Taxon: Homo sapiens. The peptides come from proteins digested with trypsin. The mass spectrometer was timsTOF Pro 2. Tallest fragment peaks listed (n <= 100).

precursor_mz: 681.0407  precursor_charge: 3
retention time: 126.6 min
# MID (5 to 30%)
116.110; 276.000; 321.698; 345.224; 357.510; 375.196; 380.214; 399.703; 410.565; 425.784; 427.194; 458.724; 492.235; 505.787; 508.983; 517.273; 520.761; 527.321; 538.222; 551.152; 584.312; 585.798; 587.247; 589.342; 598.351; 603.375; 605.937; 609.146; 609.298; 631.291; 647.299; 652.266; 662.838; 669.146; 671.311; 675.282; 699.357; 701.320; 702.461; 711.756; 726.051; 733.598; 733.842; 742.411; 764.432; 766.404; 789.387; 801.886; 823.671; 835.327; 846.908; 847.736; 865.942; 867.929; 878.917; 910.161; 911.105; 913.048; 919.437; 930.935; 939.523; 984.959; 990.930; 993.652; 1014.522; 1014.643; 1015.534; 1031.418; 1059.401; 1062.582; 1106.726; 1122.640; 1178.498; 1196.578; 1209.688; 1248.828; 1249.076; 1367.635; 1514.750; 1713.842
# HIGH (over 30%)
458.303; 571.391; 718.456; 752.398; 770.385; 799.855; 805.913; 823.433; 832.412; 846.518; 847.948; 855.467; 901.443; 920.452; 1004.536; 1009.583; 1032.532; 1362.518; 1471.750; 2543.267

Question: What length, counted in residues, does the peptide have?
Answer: Residues: 18.

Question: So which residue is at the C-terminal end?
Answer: R = arginine.

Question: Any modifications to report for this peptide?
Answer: Yes. Modification entry: oxidation on M8.

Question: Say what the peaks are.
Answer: 345.22 y3; 458.30 y4; 527.32 b5; 571.39 y5; 598.35 b6; 718.46 y6; 832.41 b8; 846.52 y7; 901.44 b9-H2O; 919.44 b9; 1004.54 a10; 1009.58 y8; 1014.52 b10-H2O; 1032.53 b10; 1122.64 y9; 1209.69 y10

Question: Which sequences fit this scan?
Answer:
1. KVAIDASM[Oxidation]SIYQFLIAVR: very high

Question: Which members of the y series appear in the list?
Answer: y3, y4, y5, y6, y7, y8, y9 and y10.

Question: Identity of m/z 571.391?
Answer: That's y5 at m/z 571.391, in other words the last 5 residues (LIAVR), charge 1+.